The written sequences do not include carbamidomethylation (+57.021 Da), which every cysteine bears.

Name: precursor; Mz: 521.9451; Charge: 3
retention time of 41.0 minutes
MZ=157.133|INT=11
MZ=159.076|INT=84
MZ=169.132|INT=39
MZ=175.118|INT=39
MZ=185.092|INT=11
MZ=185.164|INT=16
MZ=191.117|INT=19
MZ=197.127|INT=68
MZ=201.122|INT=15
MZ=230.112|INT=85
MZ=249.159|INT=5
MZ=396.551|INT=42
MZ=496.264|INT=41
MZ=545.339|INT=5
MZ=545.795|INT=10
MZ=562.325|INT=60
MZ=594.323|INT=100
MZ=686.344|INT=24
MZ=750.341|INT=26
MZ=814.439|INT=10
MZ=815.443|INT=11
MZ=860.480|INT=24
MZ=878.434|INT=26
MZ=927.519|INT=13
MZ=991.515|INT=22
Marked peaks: 159.076: b2, 169.132: PV-CO internal, 175.118: y1, 197.127: PV internal, 230.112: b3, 496.264: y8^2, 545.795: y9^2, 562.325: y10-CH4SO^2, 594.323: y10^2, 686.344: b13-H2O^2, 750.341: y6, 814.439: y7-CH4SO, 878.434: y7, 927.519: y8-CH4SO, 991.515: y8
Likeliest peptide: SAAFPVIKDM(ox)VVDR (prob. 99%)
PTMs: oxidation on M10
Elemental formula: C69H114N18O21S
Explained intensity: 80%
Observed mass: 1562.813 Da
Order not shown by the fragments: S1-A2, D9-D13

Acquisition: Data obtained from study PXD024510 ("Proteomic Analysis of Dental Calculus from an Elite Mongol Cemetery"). Sample conditions: organism: Homo sapiens; material: dental calculus (archaeological); extract: SP3 protein extraction, trypsin digest. The protease here was trypsin. The measurements were made on Q Exactive.